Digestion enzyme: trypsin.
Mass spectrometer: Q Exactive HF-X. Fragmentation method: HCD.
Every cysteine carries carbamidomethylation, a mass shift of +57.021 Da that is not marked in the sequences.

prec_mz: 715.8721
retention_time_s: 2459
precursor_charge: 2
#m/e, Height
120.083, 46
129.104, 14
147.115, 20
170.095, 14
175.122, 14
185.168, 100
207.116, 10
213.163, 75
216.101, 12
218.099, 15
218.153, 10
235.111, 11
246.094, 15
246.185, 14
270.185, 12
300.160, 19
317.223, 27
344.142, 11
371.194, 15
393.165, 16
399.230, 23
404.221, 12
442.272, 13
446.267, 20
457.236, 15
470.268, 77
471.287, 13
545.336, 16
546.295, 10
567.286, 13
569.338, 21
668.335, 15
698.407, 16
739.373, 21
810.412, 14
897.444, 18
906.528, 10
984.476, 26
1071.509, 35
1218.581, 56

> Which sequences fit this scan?
IVFSSSAATYGEAK
Confidence: very high
Next best: nothing close

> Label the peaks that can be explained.
| m/z | ion |
|---|---|
| 120.08 | imm. F |
| 129.10 | y1-H2O |
| 147.12 | y1 |
| 185.17 | a2 |
| 207.12 | int. FS-CO |
| 213.16 | b2 |
| 218.15 | y2 |
| 235.11 | int. FS |
| 404.22 | y4 |
| 567.29 | y5 |
| 668.34 | y6 |
| 739.37 | y7 |
| 810.41 | y8 |
| 897.44 | y9 |
| 984.48 | y10 |
| 1071.51 | y11 |
| 1218.58 | y12 |

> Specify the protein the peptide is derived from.
UDP-glucose 4-epimerase (galE, A0AAW8RCQ2, Carnobacterium divergens), residues 112 to 125.

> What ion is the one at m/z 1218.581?
That peak, m/z 1218.581, is y12: the last 12 residues (FSSSAATYGEAK), charge 1+.